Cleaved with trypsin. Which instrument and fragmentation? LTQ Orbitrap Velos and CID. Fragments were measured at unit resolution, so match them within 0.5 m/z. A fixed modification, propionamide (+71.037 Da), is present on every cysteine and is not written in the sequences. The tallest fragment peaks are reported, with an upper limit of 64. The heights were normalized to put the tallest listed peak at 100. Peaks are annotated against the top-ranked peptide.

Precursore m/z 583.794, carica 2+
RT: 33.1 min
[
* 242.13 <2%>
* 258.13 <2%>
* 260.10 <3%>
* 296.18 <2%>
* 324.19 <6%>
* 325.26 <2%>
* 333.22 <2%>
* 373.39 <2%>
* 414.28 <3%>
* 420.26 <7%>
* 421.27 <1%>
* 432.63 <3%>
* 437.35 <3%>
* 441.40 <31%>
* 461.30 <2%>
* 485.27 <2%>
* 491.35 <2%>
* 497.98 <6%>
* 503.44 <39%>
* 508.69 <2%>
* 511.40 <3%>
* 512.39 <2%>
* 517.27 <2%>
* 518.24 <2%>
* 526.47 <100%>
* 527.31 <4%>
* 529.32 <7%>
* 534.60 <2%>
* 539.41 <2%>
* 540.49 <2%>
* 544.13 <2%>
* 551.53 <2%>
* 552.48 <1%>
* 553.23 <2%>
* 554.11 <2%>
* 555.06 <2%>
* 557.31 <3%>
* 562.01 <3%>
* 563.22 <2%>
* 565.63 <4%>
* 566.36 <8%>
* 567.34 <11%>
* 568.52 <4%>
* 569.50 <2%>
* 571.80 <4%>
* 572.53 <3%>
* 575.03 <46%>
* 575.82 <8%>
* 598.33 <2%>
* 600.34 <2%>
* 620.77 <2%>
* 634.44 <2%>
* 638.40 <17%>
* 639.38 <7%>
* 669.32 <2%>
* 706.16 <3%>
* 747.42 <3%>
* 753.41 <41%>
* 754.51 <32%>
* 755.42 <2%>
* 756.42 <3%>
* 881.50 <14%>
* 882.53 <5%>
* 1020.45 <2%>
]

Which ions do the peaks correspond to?
526.47 y10++, 575.03 parent-H2O++, 753.41 y7+, 441.40 y8++, 638.40 y6+, 881.50 y8+, 567.34 y5+, 420.26 y4+, 639.38 y6+ isotope, 529.32 b5+, 497.98 y9++, 882.53 y8+ isotope, 568.52 y5+ isotope, 414.28 b4+, 511.40 b5-H2O+, 747.42 b7+, 333.22 y3+, 600.34 b6+, 421.27 y4+ isotope

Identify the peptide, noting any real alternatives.
DGIKDAFSTGR (secure)

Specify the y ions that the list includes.
y3, y4, y5, y6, y7, y8, y9 and y10.